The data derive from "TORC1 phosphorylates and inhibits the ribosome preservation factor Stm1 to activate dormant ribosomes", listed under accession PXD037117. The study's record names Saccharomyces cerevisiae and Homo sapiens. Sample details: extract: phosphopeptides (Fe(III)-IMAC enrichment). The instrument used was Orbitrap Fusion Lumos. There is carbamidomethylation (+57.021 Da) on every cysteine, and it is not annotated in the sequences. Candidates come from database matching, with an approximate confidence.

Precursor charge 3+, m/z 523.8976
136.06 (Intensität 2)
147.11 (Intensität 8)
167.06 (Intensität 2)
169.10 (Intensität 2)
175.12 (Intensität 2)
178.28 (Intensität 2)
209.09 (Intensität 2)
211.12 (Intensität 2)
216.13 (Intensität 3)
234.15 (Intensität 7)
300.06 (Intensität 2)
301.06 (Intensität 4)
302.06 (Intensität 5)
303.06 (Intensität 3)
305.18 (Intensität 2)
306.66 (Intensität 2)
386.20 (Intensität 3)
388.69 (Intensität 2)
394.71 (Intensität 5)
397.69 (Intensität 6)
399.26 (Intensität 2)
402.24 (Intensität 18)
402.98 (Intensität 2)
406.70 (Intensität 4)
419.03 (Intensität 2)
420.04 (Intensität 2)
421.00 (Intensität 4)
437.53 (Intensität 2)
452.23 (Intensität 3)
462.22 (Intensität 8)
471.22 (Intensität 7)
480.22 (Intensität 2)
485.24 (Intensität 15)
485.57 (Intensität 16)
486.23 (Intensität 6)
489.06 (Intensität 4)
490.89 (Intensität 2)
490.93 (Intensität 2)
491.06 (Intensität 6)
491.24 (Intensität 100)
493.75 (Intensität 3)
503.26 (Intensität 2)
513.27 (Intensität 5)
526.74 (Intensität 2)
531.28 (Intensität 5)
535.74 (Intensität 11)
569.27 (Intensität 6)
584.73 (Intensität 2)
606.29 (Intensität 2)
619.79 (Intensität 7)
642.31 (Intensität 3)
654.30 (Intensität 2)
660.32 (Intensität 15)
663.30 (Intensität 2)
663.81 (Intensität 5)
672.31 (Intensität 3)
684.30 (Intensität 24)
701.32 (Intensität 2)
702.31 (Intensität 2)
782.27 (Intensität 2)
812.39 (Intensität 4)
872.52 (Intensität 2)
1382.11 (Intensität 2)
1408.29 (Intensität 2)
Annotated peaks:
parent-H3PO4 3+ 491.24
b6-H3PO4 684.30
y4 402.24
y6 660.32
b9-H3PO4 2+ 535.74
y1 147.11
b8-H3PO4 2+ 471.22
b11-H3PO4 2+ 619.79
y2 234.15
b5-H3PO4 569.27
b4 486.23
y5 531.28
y7 2+ 394.71
y5-H2O 513.27
b7-H3PO4 2+ 406.70
b7-H3PO4 812.39
y2-H2O 216.13
y6-H2O 642.31
y7-NH3 2+ 386.20
y8 2+ 452.23
y9-H3PO4 2+ 493.75
y3 305.18
b2-NH3 211.12
b9 2+ 584.73
b12-H3PO4 2+ 663.30
b6 782.27
PA internal 169.10
Shortlist:
1) AREET[+79.9663]DKEEPASK [99%]
Formula: C60H101N18O29P; Monoisotopic mass: 1568.6719 Da; Explained intensity: 67%